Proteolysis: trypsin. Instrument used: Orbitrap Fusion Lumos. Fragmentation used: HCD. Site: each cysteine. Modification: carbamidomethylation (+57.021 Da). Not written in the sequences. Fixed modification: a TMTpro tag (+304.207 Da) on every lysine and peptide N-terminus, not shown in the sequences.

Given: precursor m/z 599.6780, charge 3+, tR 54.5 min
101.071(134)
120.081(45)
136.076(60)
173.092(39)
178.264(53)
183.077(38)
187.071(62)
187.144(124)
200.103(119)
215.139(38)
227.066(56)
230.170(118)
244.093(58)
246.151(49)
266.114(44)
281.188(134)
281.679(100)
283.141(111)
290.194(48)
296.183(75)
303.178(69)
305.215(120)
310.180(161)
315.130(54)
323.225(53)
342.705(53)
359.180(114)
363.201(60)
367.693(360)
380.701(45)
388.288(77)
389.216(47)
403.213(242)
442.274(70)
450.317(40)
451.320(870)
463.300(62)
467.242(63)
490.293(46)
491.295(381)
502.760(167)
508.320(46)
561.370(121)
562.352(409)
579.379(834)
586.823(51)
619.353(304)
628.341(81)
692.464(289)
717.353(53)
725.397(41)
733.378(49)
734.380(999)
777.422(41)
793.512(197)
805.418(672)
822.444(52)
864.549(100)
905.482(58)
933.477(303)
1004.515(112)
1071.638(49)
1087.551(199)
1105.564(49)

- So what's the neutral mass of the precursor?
  1796.012 Da = 3 × (m/z − 1.00728).

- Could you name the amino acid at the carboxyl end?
  Lysine, K.

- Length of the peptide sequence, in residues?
  Residue count: 10.

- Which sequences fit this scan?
  WQDAQATLQK
Est. probability: 99%
Could also be: none in contention

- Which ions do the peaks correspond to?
  b(3) 734.380 | y(1) 451.320 | y(2) 579.379 | b(4) 805.418 | y(2)-NH3 562.352 | b(1) 491.295 | b(2) 619.353 | b(5) 933.477 | y(3) 692.464 | b(7)-H2O 1087.551 | y(4) 793.512 | imm(Q) 101.071 | int(TL-CO) 187.144 | y(2)-H2O 561.370 | tag ion 305.215 | int(AQ) 200.103 | b(6) 1004.515 | y(2)-NH3++ 281.679 | y(5) 864.549 | a(1) 463.300 | int(DA) 187.071 | int(QD) 244.093 | a(5) 905.482 | int(QDA) 315.130 | b(3)-NH3 717.353 | b(7) 1105.564 | y(2)++ 290.194 | a(4) 777.422 | int(AT) 173.092 | int(TL) 215.139

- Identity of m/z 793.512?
  m/z 793.512 is y(4): the last 4 residues (TLQK), charge 1+.